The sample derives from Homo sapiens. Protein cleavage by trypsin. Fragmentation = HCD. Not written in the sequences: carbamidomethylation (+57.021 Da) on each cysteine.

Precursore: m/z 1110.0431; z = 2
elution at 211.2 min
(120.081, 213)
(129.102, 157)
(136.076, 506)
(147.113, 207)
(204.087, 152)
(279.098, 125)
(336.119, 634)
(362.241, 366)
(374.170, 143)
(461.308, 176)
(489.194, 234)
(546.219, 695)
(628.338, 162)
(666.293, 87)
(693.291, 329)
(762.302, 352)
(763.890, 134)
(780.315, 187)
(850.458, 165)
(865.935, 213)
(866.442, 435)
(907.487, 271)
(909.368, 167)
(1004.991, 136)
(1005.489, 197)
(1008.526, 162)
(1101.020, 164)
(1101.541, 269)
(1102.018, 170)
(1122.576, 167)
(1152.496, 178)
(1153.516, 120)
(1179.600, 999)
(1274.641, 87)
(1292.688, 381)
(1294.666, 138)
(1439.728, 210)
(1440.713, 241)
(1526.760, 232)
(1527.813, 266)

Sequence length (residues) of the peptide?
The peptide has 20 residues.

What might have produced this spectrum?
(pyro)-QVYDGFSFIGNTGPYEVSKK, 99%

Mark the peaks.
m/z 120.081: imm. F
m/z 129.102: y1-H2O
m/z 136.076: imm. Y
m/z 147.113: y1
m/z 279.098: int(YD)
m/z 336.119: int(YDG)
m/z 362.241: y3
m/z 374.170: b3
m/z 461.308: y4
m/z 489.194: b4
m/z 546.219: b5
m/z 693.291: b6
m/z 762.302: b7-H2O
m/z 763.890: y14^2+
m/z 780.315: b7
m/z 850.458: y7
m/z 865.935: y16^2+
m/z 866.442: y16^2+ M+1
m/z 907.487: y8
m/z 909.368: b8-H2O
m/z 1004.991: y18^2+
m/z 1005.489: y18^2+ M+1
m/z 1008.526: y9
m/z 1101.020: prec-H2O^2+
m/z 1101.541: prec-NH3^2+
m/z 1122.576: y10
m/z 1179.600: y11
m/z 1292.688: y12
m/z 1439.728: y13
m/z 1526.760: y14

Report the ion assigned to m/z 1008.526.
m/z 1008.526 is assigned as y9, that is, the last 9 residues (TGPYEVSKK), charge 1+.

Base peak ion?
m/z: 1179.600 | Ion: y11 | Description: the last 11 residues (GNTGPYEVSKK), charge 1+

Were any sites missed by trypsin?
1: after K19.